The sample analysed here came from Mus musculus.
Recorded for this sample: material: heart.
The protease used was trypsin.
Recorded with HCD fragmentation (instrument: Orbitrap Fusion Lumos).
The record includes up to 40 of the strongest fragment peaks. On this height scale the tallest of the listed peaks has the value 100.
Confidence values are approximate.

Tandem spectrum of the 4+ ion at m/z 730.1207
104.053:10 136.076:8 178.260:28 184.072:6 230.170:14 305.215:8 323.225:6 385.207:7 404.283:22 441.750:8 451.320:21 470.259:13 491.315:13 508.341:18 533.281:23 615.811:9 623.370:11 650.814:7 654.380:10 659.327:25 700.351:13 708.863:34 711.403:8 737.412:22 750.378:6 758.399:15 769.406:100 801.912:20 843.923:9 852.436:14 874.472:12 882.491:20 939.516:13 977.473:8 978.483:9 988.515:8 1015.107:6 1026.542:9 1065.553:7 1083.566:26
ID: (+304.21)-VSYDLGSGMTSVVSNQNHNDGK(+304.21) - very high
Mods: a TMTpro tag on the N-terminus and a TMTpro tag on K22
Formula: C110[13C]14H199N31[15N]4O43S
Calculated monoisotopic mass: 2916.4533 Da
Explained intensity: 77%
Bond coverage: 20 of 21
Taxon: Mus musculus
Residues whose order the peaks leave open: N15-Q16
Interpreted peaks: {"104.053": "immonium M", "136.076": "immonium Y", "305.215": "intact tag", "404.283": "b1", "451.320": "y1", "491.315": "b2", "508.341": "y2", "615.811": "y8^2", "623.370": "y3", "650.814": "y9-NH3^2", "654.380": "b3", "659.327": "y9^2", "700.351": "y10-NH3^2", "708.863": "y10^2", "737.412": "y4", "758.399": "y11^2", "769.406": "b4", "801.912": "y12^2", "843.923": "y13-NH3^2", "852.436": "y13^2", "874.472": "y5", "882.491": "b5", "939.516": "b6", "988.515": "y6", "1026.542": "b7", "1065.553": "b8-H2O", "1083.566": "b8"}